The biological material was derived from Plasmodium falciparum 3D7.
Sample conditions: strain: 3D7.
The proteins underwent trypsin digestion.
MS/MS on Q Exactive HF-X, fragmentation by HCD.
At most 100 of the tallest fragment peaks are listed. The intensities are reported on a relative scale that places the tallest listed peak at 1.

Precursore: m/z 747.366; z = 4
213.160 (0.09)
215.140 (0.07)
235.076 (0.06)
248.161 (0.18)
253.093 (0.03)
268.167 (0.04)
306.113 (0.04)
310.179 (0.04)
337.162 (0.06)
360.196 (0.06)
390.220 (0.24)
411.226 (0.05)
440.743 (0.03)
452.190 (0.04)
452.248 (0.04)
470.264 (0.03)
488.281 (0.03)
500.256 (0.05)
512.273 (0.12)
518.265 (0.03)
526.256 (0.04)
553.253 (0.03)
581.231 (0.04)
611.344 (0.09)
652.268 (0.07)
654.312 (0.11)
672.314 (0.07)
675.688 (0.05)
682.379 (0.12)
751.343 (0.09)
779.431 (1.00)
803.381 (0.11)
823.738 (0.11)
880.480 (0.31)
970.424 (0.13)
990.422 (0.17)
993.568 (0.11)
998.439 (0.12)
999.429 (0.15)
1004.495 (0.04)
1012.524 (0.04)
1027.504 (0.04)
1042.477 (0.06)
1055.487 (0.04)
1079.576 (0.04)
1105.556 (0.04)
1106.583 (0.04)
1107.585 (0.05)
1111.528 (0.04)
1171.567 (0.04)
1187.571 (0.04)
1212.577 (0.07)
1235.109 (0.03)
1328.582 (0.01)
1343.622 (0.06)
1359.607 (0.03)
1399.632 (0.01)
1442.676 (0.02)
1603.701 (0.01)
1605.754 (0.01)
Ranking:
* VIM[Oxidation]SAPPKDDTPIYVMGINHHQYDTK | very likely
Mods: oxidation on M3
Molecular formula: C132H204N34O41S2
Monoisotopic mass: 2985.4365 Da
Cleavages seen: 12 of 25
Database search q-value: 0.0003
From protein: Glyceraldehyde-3-phosphate dehydrogenase (PF3D7_1462800, Q8IKK7)
Position in protein: 119-144
Precursor neutral mass: 2985.435 Da
Assignments: 248.161 (y(2)), 654.312 (y(5)), 823.738 (y(21)^3), 803.381 (y(13)^2), 213.160 (b(2)), 672.314 (y(11)^2), 1212.577 (y(10)), 1343.622 (y(11)), 360.196 (b(3)), 1042.477 (y(8)), 500.256 (b(5)-18), 1171.567 (b(11)), 526.256 (y(4)), 306.113 (internal-M[Oxidation]SA), 1235.109 (y(21)^2), 518.265 (b(5)), 1442.676 (y(12)), 1605.754 (y(13))